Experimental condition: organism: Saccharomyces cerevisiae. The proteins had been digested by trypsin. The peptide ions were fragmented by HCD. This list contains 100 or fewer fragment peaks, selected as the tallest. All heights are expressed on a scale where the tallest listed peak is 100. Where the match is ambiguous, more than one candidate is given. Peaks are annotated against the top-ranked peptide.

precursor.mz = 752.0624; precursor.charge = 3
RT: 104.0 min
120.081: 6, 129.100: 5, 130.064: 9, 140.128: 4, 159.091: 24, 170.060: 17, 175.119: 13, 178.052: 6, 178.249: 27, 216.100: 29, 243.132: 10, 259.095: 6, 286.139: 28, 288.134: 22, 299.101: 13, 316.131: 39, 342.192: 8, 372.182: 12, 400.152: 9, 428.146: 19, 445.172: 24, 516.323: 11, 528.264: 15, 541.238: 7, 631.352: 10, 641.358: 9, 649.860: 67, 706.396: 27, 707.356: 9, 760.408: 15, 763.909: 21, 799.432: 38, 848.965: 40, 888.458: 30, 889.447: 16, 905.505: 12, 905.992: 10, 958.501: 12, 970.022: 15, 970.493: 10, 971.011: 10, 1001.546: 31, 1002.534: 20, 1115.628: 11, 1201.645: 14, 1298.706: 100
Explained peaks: 175.12 -> y1 +R; 516.32 -> y4 +NKV; 631.35 -> y5 +D; 760.41 -> y6 +E; 888.46 -> y7 +Q; 1001.55 -> y8 +L; 1201.65 -> y10 +SL; 1298.71 -> y11 +P; 649.86 -> y11++; 706.40 -> y12++ +L; 763.91 -> y13++ +D; 799.43 -> y14++ +A; 848.97 -> y15++ +V; 905.51 -> y16++ +I; 970.02 -> y17++ +E; 316.13 -> b2 +WE; 445.17 -> b3 +E; 372.18 -> y6-NH3++; 288.13 -> a2; 243.13 -> int. EI; 259.10 -> int. EE; 286.14 -> int. VAD; 159.09 -> immonium W
Candidate: WEEIVADLPSLLQEDNKVR, almost certain
Modified residues: none
Calculated mass: 2253.1641 Da
Matched intensity: 69%
Bonds covered: 14 of 18
Neutral mass: 2253.165 Da